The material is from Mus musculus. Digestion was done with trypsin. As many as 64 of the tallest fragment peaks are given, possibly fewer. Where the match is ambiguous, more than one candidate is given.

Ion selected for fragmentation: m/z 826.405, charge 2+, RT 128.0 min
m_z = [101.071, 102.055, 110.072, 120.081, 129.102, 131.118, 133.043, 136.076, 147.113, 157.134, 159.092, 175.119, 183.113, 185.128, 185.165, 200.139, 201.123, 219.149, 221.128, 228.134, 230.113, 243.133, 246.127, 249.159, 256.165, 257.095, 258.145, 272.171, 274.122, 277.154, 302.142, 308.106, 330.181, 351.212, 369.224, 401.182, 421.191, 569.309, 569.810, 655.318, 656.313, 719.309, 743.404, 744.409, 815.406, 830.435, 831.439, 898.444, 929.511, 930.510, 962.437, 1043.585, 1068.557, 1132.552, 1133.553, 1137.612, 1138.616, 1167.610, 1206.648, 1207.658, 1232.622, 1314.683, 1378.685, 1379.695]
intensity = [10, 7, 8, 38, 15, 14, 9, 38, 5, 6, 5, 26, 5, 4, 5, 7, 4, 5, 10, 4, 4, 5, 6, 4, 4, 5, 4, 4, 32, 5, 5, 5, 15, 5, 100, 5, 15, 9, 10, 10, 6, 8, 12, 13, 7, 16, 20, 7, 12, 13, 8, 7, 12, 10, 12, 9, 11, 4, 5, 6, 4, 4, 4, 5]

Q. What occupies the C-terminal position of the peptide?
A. R (arginine).

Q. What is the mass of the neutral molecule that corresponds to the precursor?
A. Neutral mass = 2 × (m/z − 1.00728) = 1650.795 Da.

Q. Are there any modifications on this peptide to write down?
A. Yes, it bears carbamidomethylation on C2 and oxidation on M7.

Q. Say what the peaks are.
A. y1 +R (175.119), y2 +P (272.171), y3 +P (369.224), y7 (815.406), y8 +M(+15.99) (962.437), y10 +GL (1132.552), y12 +FV (1378.685), b2 +LC(+57.02) (274.122), b3 +F (421.191), y3-H2O (351.212), y8-CH4SO (898.444), y10-CH4SO (1068.557), y12-CH4SO (1314.683), a2 (246.127), F immonium (120.081), C(cam) immonium (133.043), y10 isotope (1133.553), y12 isotope (1379.695)

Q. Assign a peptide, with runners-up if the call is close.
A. LC(+57.02)FVGLM(+15.99)SMIDPPR - probable

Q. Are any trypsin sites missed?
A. Zero missed sites.

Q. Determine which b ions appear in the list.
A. b2 and b3.